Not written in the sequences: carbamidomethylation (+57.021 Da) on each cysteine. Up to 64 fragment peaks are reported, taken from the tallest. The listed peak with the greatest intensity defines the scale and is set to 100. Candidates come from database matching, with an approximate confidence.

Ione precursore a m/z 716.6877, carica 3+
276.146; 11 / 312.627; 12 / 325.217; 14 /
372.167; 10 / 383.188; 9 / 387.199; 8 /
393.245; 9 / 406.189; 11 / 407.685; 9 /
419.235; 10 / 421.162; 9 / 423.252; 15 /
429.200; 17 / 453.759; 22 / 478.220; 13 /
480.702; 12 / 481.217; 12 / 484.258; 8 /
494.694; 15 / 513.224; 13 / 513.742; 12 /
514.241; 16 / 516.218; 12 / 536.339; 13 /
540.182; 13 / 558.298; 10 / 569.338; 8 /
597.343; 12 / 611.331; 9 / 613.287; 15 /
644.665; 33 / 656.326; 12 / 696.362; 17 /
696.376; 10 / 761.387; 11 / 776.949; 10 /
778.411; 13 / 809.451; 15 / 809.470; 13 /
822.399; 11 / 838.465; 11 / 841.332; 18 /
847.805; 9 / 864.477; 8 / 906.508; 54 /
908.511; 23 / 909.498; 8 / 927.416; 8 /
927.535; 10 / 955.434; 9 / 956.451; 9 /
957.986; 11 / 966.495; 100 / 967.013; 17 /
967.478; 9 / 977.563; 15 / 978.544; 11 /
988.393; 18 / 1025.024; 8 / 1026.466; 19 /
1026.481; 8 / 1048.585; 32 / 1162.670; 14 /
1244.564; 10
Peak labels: y16 2+ at 966.495, y7 at 906.508, y16 3+ at 644.665, y9 at 1048.585, y7 2+ at 453.759, internal THQF at 514.241, y8 at 977.563, y3 at 423.252, y6 at 809.451, y4 at 536.339, internal PICLL at 597.343, y16-NH3 2+ at 957.986, y5 at 696.376, internal PICL at 484.258
Best match: TDPCTHQFLAAPICLLYK
P(correct): 90%
Modifications: only the fixed ones
Formula: C97H150N24O27S2
Theoretical neutral mass: 2147.0544 Da
Error: -6.1 ppm
Intensity explained: 38%
Species: Mus musculus
Measured neutral mass: 2147.041 Da
Residues whose order the peaks leave open: T1-D2, P3-L9, L16-K18

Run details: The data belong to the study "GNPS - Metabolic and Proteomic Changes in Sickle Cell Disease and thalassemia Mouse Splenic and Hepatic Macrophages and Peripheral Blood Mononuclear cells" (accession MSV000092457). The sample was obtained from Mus musculus. The study asks how macrophage metabolism and proteome are reprogrammed in two mouse models of beta-globin disorders: Berkeley sickle cell mice (Berk-ss) and beta-thalassemia mice (Hbbth3/+). Both are compared with background C57BL6/J mice. Spleen macrophages, liver macrophages and peripheral blood mononuclear cells were profiled by metabolomics and proteomics. The sample: material: spleen macrophages; health: beta-thalassemia; genotype: Hbbth3/+ (heterozygous beta1/beta2 globin deletion). For digestion, trypsin was used. The instrument used was timsTOF Pro 2.